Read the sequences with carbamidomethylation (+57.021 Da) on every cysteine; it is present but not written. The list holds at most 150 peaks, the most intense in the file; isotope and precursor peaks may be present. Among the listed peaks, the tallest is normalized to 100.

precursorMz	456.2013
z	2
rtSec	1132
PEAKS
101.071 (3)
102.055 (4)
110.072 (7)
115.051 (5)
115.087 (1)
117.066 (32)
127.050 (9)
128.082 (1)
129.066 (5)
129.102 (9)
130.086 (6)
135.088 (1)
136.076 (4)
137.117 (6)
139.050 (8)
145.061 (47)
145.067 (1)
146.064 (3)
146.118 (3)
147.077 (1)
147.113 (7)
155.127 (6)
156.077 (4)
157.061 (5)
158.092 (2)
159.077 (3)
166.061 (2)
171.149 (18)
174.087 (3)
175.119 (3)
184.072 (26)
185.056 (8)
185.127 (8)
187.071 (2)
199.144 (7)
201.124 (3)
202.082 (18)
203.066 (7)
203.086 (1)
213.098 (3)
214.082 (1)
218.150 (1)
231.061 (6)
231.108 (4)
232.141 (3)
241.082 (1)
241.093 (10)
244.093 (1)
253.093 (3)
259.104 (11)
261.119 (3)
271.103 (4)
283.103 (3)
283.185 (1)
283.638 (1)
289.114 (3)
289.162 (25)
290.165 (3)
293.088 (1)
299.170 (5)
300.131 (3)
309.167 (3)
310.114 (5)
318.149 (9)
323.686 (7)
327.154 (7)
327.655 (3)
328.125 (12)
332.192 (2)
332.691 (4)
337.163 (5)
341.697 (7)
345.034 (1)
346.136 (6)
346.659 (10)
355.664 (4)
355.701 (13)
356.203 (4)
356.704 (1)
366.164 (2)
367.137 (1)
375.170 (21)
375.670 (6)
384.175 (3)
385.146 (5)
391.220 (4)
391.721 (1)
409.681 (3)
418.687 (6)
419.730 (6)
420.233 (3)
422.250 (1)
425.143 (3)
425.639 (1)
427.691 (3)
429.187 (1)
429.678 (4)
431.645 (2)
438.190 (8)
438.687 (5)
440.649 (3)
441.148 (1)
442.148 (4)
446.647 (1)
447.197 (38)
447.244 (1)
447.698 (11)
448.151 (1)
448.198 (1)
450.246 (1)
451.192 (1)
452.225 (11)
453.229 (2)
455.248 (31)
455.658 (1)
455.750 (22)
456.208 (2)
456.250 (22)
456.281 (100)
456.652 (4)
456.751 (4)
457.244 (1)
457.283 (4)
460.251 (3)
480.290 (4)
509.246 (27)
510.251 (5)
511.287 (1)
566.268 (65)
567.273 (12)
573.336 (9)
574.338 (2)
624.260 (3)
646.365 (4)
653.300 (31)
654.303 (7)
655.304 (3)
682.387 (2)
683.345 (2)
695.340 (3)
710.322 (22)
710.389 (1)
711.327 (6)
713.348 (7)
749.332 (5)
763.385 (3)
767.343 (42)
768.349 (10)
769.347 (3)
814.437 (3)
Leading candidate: GSGGSGGYGGR (very strong)
Modifications: none; Elemental formula: C35H54N14O15; Calculated monoisotopic mass: 910.3893 Da; Error: -1.4 ppm; Species: Homo sapiens
Fragment annotation:
| m/z | ion |
|---|---|
| 175.119 | y1+ |
| 232.141 | y2+ |
| 289.162 | y3+ |
| 452.225 | y4+ |
| 509.246 | y5+ |
| 566.268 | y6+ |
| 283.638 | y6++ |
| 653.300 | y7+ |
| 327.154 | y7++ |
| 710.322 | y8+ |
| 355.664 | y8++ |
| 767.343 | y9+ |
| 384.175 | y9++ |
| 427.691 | y10++ |
| 145.061 | b2+ |
| 202.082 | b3+ |
| 259.104 | b4+ |
| 346.136 | b5+ |
| 158.092 | y1-NH3+ |
| 318.149 | y7-H2O++ |
| 346.659 | y8-H2O++ |
| 749.332 | y9-H2O+ |
| 375.170 | y9-H2O++ |
| 418.687 | y10-H2O++ |
| 127.050 | b2-H2O+ |
| 184.072 | b3-H2O+ |
| 241.093 | b4-H2O+ |
| 328.125 | b5-H2O+ |
| 385.146 | b6-H2O+ |
| 117.066 | a2+ |
| 174.087 | a3+ |
| 231.108 | a4+ |
| 447.197 | parent-H2O++ |
| 115.051 | internal GG |
| 289.114 | internal SGGS |
| 136.076 | immonium Y |
| 146.064 | b2+ isotope |
| 203.086 | b3+ isotope |
| 290.165 | y3+ isotope |
| 327.655 | y7++ isotope |
| 375.670 | y9-H2O++ isotope |
| 447.698 | parent-H2O++ isotope |
| 448.198 | parent-H2O++ 2nd isotope |
| 453.229 | y4+ isotope |
| 510.251 | y5+ isotope |
| 567.273 | y6+ isotope |
| 654.303 | y7+ isotope |
| 655.304 | y7+ 2nd isotope |
| 711.327 | y8+ isotope |
| 768.349 | y9+ isotope |
| 769.347 | y9+ 2nd isotope |

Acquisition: The sample comes from Homo sapiens. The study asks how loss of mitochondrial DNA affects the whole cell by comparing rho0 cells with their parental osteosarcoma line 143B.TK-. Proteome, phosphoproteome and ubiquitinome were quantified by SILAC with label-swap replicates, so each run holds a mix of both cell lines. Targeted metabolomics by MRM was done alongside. Experimental condition: material: cells; strain: 143B.TK- and its rho0 derivative (mixed); method: SILAC labelling, Q Exactive; silac mix: rho0 cells versus parental 143B.TK- cells. The experiment used HCD for fragmentation.